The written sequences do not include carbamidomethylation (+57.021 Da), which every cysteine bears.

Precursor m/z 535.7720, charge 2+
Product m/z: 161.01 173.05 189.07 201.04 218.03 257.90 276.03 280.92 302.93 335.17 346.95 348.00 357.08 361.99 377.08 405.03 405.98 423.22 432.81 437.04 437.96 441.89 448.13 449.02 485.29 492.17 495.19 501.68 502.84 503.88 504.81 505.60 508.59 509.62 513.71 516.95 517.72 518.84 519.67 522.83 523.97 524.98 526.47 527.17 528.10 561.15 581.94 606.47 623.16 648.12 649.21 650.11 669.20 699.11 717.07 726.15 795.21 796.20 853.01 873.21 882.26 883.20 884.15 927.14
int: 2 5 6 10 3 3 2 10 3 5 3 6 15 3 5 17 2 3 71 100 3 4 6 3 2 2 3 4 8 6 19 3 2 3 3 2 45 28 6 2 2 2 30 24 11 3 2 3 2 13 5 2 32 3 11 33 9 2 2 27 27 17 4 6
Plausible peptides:
- TSSFSLTEAK	confident, 99%
Elemental formula: C46H75N11O18
Theoretical neutral mass: 1069.5292 Da
Matched intensity: 36%
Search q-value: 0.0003
Neutral mass: 1069.529 Da
Order not fixed by the main ion series: T1-S2, A9-K10
Assigned peaks: 218.03 -> y2 | 346.95 -> y3 | 448.13 -> y4 | 561.15 -> y5 | 280.92 -> y5++ | 648.12 -> y6 | 795.21 -> y7 | 882.26 -> y8 | 189.07 -> b2 | 276.03 -> b3 | 423.22 -> b4 | 623.16 -> b6 | 201.04 -> y2-NH3 | 432.81 -> y8-H2O++ | 257.90 -> b3-H2O | 405.03 -> b4-H2O | 492.17 -> b5-H2O | 161.01 -> a2 | 526.47 -> precursor-H2O++ | 405.98 -> b4-H2O isotope | 449.02 -> y4 isotope | 649.21 -> y6 isotope | 796.20 -> y7 isotope | 883.20 -> y8 isotope

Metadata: The peptides come from proteins digested with trypsin. MS/MS fragmentation: CID. Low-resolution MS/MS; allow 0.5 m/z on fragment masses.